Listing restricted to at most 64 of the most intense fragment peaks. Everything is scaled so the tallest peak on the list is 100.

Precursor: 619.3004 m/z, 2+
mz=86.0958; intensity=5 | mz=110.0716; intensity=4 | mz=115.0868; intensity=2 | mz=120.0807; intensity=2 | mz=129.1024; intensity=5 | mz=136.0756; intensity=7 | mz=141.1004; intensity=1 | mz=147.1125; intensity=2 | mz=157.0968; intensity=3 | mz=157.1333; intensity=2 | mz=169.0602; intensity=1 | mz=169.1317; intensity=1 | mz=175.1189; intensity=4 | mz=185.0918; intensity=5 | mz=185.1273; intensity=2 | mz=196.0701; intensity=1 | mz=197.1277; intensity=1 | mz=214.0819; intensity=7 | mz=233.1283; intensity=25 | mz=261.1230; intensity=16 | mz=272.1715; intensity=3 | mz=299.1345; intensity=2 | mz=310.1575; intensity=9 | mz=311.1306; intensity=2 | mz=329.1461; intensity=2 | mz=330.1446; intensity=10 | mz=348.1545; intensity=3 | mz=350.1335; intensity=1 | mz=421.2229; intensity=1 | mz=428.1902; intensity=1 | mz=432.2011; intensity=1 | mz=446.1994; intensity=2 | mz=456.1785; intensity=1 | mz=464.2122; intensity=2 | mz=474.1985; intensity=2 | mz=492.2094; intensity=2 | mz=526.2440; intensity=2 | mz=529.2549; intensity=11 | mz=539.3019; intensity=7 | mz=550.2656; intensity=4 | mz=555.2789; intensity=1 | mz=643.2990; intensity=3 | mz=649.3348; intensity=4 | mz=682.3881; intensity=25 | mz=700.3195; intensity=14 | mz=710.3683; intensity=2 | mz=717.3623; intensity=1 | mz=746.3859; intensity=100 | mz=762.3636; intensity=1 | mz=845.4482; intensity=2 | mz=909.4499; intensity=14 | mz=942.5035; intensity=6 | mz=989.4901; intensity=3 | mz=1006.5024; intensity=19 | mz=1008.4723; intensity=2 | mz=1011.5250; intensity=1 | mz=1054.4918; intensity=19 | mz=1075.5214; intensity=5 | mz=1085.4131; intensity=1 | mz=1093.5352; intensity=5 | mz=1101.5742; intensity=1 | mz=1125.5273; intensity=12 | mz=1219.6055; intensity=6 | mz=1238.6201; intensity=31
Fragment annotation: y1 at 175.12, y3 at 421.22, y4 at 550.27, y5 at 649.33, y6 at 746.39, y7 at 909.45, y8 at 1006.50, y9 at 1093.54, b4 at 329.15, b5 at 492.21, y6-CH4SO at 682.39, y7-CH4SO at 845.45, y8-CH4SO at 942.50, y9-H2O at 1075.52, b3-H2O at 214.08, b5-H2O at 474.20, a5 at 464.21, int. SP-CO at 157.10, int. PV-CO at 169.13, int. SP at 185.09, int. PV at 197.13, int. PY-CO at 233.13, int. PY at 261.12, int. SPY-H2O at 330.14, int. SPY at 348.15, immonium Y at 136.08
Best candidate: GSSPYPVEM(+15.99)VR - 99%
Modified residues: oxidation on M9; Molecular formula: C53H84N14O18S; Theoretical neutral mass: 1236.5809 Da; Error: +4.3 ppm; Matched intensity: 62%; Bonds covered: 8 of 10; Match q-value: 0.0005; Residues whose order the peaks leave open: G1-S2, M9-V10

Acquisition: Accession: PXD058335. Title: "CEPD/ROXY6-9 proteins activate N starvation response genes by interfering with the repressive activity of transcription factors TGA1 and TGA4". The sample comes from Arabidopsis thaliana. Proteins were proteolysed with trypsin. Instrument for these spectra: Q Exactive HF. Peaks come from MaxQuant's processed lists, in which most multiply charged fragments are given as 1+.